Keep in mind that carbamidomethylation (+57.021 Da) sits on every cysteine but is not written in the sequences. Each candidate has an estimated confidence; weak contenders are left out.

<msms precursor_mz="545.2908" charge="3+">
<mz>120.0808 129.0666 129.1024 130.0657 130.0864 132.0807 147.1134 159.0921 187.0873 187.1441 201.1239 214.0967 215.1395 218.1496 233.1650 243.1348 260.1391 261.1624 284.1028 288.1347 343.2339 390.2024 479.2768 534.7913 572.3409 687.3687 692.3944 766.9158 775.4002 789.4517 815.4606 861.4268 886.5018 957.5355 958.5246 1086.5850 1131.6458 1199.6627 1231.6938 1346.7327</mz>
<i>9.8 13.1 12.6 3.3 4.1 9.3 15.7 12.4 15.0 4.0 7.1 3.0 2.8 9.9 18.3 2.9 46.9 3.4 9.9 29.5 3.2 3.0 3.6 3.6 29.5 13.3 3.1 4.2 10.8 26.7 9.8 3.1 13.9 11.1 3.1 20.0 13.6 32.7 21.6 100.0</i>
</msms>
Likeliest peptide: TWFLEAAKDPSAVAK
Chance of being right: 0.99
Formula: C76H116N18O22
Monoisotopic mass: 1632.8512 Da
Bond coverage: 11 of 14
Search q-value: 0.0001
Precursor neutral mass: 1632.851 Da
Residues whose order the peaks leave open: P10-V13
Labelled peaks:
- y1 +K, 147.1134
- y2 +A, 218.1496
- y6, 572.3409
- y7 +D, 687.3687
- y8 +K, 815.4606
- y9 +A, 886.5018
- y10 +A, 957.5355
- y10 2+, 479.2768
- y11 +E, 1086.5850
- y12 +L, 1199.6627
- y13 +F, 1346.7327
- y14 2+ +W, 766.9158
- b2 +TW, 288.1347
- y1-H2O, 129.1024
- y1-NH3, 130.0864
- y2-NH3, 201.1239
- y11-H2O 2+, 534.7913
- a2, 260.1391
- LE-CO internal, 215.1395
- FL-CO internal, 233.1650
- LE internal, 243.1348
- FL internal, 261.1624
- FLE internal, 390.2024
- imm. F, 120.0808
- imm. W, 159.0921

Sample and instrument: Species in the dataset: Spodoptera frugiperda and Trichoplusia ni. Experimental condition: strain: High Five; material: cells; extract: tryptic peptides, high pH reversed-phase prefractionated; method: MaxQuant Andromeda peak list, HCD FTMS. For digestion, trypsin was used. Note that fragments of known charge are reported as if singly charged.